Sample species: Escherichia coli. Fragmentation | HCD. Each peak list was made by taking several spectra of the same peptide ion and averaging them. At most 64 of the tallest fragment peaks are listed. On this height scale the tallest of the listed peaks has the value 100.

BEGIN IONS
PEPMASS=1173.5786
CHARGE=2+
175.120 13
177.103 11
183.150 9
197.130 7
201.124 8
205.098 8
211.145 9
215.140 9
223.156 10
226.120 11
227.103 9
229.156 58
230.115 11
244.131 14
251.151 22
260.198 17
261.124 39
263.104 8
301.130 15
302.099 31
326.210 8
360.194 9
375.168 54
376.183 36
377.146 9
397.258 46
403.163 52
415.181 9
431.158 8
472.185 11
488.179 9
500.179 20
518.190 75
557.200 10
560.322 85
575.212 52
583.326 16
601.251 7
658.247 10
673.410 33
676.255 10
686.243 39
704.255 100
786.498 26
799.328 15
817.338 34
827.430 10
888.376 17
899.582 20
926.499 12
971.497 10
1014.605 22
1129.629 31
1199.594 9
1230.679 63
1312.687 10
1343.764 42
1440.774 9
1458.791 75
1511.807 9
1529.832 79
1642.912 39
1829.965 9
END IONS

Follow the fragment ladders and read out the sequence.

For the precursor at m/z 1173.5786 in charge state 2+, the neutral mass is 2345.143 Da.

y ions in order from the C-terminus, measured from water plus a proton (19.018):
y2 260.198: +241.180 = possibly K + L/I
y3 397.258: +137.060 = H
y4 560.322: +163.064 = Y
y5 673.410: +113.088 = L/I
y6 786.498: +113.088 = L/I
y7 899.582: +113.084 = L/I
y8 1014.605: +115.023 = D
y9 1129.629: +115.024 = D
y10 1230.679: +101.050 = T
y11 1343.764: +113.085 = L/I
y12 1458.791: +115.027 = D
y13 1529.832: +71.041 = A
y14 1642.912: +113.080 = L/I
From the last y ion to the intact peptide (MH+): 703.24 = a stretch that the mass alone does not identify

We read the b series from the N-terminus, starting from a proton (1.007):
b? 403.163: +402.156 = a stretch that the mass alone does not identify
b? 518.190: +115.027 = D
b? 575.212: +57.022 = G
b? 704.255: +129.043 = E
b? 817.338: +113.083 = L/I
b? 888.376: +71.038 = A

From these steps alone: <402.156>DGELADLTDDLLLYH<241.180>. Each L may be isoleucine.

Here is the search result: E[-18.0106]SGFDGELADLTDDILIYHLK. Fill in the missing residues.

E[-18.0106]SGF accounts for the 402.156 gap (calc. 402.154).
LK accounts for the 241.180 gap (calc. 241.179).
Its calculated mass is 2345.143 Da, and the precursor gives 2345.143.

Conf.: very high, 99%
Fragment matches:
- 177.103: internal-GF-CO
- 197.130: internal-LT-H2O
- 205.098: internal-GF
- 215.140: internal-LT
- 223.156: internal-HL-CO
- 251.151: internal-HL
- 260.198: y2
- 263.104: internal-FD
- 301.130: internal-YH
- 302.099: internal-DGE
- 375.168: a4
- 377.146: internal-GFDG
- 397.258: y3
- 403.163: b4
- 415.181: internal-DGEL
- 500.179: b5-H2O
- 518.190: b5
- 557.200: b6-H2O
- 560.322: y4
- 575.212: b6
- 673.410: y5
- 676.255: a7
- 686.243: b7-H2O
- 704.255: b7
- 786.498: y6
- 799.328: b8-H2O
- 817.338: b8
- 888.376: b9
- 899.582: y7
- 1014.605: y8
- 1129.629: y9
- 1230.679: y10
- 1343.764: y11
- 1440.774: y12-H2O
- 1458.791: y12
- 1511.807: y13-H2O
- 1529.832: y13
- 1642.912: y14